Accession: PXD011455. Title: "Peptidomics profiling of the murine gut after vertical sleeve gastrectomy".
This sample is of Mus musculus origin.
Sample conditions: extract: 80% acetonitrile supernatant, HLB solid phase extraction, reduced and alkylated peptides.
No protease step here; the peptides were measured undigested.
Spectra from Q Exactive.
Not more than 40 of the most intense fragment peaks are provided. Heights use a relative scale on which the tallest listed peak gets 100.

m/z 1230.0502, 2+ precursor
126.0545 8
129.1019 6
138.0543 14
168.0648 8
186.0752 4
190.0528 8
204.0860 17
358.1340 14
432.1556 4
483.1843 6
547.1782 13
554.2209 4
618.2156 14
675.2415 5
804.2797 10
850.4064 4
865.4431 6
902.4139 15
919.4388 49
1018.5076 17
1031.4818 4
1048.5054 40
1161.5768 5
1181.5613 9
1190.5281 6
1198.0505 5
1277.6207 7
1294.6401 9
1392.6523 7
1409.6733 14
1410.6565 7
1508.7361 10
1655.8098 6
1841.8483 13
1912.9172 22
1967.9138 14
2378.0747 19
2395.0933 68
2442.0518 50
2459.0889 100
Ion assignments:
190.0528,b1
358.1340,internal-QND
432.1556,b3
483.1843,b4-CH4SO
547.1782,b4
554.2209,b5-CH4SO
618.2156,b5
675.2415,b6
804.2797,b7
902.4139,y8-NH3
919.4388,y8
1018.5076,y9
1181.5613,y10
1198.0505,parent-CH4SO++
1277.6207,y11-NH3
1294.6401,y11
1392.6523,y12-NH3
1409.6733,y12
1508.7361,y13
1655.8098,y14
1841.8483,y16
1912.9172,y17
2459.0889,parent
Candidate: [Acetyl]-M[Oxidation]QNDAGEFVDLYVPRKC[Carbamidomethyl]SASN
Estimated probability: 99%
Not ruled out: nothing close
PTMs: acetylation on the N-terminus, oxidation on M1 and carbamidomethylation on C17; Molecular formula: C103H159N29O37S2; Monoisotopic mass: 2458.0893 Da; Measured neutral mass: 2458.086 Da; Order not shown by the fragments: Q2-N3, P14-N21